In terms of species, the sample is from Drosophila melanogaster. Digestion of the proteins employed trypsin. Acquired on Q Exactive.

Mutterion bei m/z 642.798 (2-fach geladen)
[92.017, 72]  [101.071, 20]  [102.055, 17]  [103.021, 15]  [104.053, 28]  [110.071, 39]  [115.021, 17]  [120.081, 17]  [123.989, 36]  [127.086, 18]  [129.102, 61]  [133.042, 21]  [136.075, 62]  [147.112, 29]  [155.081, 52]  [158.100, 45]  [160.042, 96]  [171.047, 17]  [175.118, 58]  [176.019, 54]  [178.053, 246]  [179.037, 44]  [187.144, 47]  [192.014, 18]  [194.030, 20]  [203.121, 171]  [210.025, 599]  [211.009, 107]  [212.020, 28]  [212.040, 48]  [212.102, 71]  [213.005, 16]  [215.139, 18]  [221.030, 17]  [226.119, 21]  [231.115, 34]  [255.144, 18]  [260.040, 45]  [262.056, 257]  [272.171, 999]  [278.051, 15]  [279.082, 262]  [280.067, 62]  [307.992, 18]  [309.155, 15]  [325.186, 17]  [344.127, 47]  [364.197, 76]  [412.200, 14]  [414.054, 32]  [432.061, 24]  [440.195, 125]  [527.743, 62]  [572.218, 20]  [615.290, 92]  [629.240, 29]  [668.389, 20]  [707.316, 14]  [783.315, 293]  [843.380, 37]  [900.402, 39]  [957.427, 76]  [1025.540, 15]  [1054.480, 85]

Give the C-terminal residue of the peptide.
The residue is arginine (R).

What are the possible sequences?
MVPGGPMPMDPR
Est. probability: 99%

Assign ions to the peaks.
{"y2+": 272.171, "a2+": 203.121, "int(PGGPM)": 440.195, "y5+": 615.290, "y10+": 1054.480, "y9+": 957.427, "int(PGG)": 212.102, "y10++": 527.743, "y1+": 175.118, "int(PMD)": 344.127, "y8+": 900.402, "y7+": 843.380, "b2+": 231.115, "imm. M": 104.053, "int(PMPMD)": 572.218, "y2-NH3+": 255.144, "int(PGGP)": 309.155}

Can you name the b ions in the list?
b2.